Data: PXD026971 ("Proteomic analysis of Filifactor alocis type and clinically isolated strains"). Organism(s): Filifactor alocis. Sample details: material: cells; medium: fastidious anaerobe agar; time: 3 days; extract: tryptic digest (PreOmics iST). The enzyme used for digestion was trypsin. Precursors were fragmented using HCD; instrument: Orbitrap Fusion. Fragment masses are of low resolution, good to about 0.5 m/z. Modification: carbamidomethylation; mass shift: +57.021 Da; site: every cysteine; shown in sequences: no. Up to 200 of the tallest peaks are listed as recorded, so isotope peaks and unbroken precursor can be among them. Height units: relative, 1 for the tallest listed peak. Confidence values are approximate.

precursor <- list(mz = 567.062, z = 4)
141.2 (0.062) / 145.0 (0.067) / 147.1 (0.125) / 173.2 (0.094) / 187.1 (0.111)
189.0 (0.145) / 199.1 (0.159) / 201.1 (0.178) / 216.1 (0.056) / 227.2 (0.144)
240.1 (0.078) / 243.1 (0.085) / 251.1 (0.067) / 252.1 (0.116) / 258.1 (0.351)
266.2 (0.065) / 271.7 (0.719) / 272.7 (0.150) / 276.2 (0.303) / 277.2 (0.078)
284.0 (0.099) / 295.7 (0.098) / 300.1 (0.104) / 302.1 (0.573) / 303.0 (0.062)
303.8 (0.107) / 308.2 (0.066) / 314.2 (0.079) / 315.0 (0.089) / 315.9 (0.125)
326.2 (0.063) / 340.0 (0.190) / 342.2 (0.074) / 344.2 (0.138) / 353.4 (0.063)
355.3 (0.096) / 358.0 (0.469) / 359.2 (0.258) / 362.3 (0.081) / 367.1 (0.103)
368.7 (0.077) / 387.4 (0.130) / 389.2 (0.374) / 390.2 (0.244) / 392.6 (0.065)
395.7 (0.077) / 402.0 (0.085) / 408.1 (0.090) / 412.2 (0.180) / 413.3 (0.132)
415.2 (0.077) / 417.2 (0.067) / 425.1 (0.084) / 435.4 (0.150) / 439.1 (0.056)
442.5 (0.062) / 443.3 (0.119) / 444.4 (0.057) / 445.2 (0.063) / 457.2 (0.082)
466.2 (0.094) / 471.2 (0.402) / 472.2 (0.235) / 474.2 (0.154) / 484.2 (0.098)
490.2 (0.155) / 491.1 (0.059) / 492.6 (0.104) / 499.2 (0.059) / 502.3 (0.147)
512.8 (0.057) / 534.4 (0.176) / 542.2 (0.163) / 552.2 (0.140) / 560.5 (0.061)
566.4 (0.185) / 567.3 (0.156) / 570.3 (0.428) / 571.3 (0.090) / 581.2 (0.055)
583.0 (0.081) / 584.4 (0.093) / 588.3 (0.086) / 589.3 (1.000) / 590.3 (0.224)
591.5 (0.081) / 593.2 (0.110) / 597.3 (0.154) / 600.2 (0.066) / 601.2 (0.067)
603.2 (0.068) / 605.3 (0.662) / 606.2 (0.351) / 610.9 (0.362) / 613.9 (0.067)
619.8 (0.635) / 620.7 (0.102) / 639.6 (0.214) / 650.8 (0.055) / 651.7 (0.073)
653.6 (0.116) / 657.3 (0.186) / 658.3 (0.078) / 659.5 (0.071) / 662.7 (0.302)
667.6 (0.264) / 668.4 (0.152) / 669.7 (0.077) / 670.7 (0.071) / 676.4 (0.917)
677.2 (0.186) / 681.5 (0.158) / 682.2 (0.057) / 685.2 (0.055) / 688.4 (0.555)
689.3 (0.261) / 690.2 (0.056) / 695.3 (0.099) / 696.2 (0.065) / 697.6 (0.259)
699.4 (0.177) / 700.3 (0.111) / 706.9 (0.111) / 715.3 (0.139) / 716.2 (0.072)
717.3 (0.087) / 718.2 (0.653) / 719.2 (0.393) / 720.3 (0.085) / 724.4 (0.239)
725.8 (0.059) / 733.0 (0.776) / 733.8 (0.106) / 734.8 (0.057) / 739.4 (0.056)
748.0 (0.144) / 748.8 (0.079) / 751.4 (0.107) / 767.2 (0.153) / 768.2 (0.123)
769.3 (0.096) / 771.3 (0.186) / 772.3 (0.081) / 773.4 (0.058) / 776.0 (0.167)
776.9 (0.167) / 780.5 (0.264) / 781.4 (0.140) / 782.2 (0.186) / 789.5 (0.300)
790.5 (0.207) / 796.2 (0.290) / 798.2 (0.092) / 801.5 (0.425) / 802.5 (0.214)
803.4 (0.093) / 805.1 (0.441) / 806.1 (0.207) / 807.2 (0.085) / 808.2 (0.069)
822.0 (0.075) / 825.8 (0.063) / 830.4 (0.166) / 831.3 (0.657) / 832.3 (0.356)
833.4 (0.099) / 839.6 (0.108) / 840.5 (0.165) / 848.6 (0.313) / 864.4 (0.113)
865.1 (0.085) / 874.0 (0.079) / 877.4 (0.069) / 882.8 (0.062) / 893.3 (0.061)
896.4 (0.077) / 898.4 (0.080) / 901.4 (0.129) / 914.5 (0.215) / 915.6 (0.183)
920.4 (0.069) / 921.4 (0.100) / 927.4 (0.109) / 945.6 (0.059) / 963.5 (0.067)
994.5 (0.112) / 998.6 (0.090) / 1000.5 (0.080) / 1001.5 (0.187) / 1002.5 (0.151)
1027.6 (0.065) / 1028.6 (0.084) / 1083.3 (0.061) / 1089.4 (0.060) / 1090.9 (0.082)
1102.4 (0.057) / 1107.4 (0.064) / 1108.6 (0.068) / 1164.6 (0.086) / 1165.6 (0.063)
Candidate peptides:
1. GYHLVSGGTDNHLILVSLIEK [near certain, 99%]
Molecular formula: C102H165N27O31 | Intensity explained: 32% | Bonds covered: 15 of 20 | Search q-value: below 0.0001 | Organism: Filifactor alocis | Neutral mass: 2264.219 Da | Order taken from the database: G1-L4, D10-N11
Assignments: 589.3 is y_5 | 676.4 is b_13²⁺ | 733.0 is b_14²⁺ | 619.8 is b_12²⁺ | 688.4 is y_6 | 358.0 is b_3 or b_7²⁺ | 805.1 is y_15²⁺ | 570.3 is b_5 | 801.5 is y_7 | 471.2 is b_4 | 389.2 is y_3 | 610.9 is b_12-H2O²⁺ | 848.6 is y_16²⁺ | 276.2 is y_2 | 789.5 is b_15²⁺ | 689.3 is y_6 M+1 | 697.6 is y_12²⁺ | 590.3 is y_5 M+1 | 914.5 is y_8 | 802.5 is y_7 M+1 | 771.3 is b_8 | 657.3 is b_6 | 502.3 is y_4 | 748.0 is y_13²⁺ | 552.2 is b_5-H2O | 147.1 is y_1 | 571.3 is b_5 M+1 | 583.0 is y_10²⁺ | 772.3 is b_8 M+1 | 658.3 is b_6 M+1 | 1027.6 is y_9